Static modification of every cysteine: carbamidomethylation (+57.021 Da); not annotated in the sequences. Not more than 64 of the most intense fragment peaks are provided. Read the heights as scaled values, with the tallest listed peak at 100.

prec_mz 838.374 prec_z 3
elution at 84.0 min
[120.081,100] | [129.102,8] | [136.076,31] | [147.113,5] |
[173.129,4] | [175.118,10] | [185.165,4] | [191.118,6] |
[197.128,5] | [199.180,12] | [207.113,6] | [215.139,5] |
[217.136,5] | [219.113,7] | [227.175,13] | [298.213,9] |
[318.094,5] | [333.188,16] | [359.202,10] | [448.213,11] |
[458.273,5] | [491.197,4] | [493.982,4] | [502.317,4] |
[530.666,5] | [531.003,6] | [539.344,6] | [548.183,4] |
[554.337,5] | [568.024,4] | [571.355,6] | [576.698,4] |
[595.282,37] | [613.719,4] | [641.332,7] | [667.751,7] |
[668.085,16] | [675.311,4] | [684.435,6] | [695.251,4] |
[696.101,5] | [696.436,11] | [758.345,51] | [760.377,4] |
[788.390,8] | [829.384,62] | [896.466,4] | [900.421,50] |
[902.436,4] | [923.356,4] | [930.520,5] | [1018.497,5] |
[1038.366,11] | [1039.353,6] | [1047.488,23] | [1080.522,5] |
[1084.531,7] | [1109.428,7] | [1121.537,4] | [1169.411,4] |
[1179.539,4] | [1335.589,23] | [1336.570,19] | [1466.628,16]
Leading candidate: LLAPDMFTESDDMFAAYFDSAR, probability 99%
Chemical formula: C112H161N25O37S2; Calculated mass: 2512.0927 Da; Explained intensity: 66%; Backbone bonds with an ion: 13 of 21; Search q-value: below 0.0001; Organism: Homo sapiens; Precursor neutral mass: 2512.100 Da
Annotation: [(120.081, "imm. F"), (136.076, "imm. Y"), (175.118, "y1+"), (191.118, "int(FA-CO)"), (199.180, "a2+"), (219.113, "int(FA)"), (227.175, "b2+"), (298.213, "b3+"), (318.094, "int(SDD)"), (333.188, "y3+"), (448.213, "y4+"), (491.197, "int(PDMF)"), (595.282, "y5+"), (641.332, "b6+"), (758.345, "y6+"), (829.384, "y7+"), (900.421, "y8+"), (1018.497, "b9+"), (1047.488, "y9+"), (1335.589, "b12+"), (1466.628, "b13+")]

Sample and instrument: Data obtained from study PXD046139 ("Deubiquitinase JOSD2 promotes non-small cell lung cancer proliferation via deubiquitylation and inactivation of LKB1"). Taxonomy: Homo sapiens. The sample: material: cell lysate affinity pull-down. The digest was prepared with trypsin. The fragmentation method was HCD, and the measurements were made on Q Exactive Plus.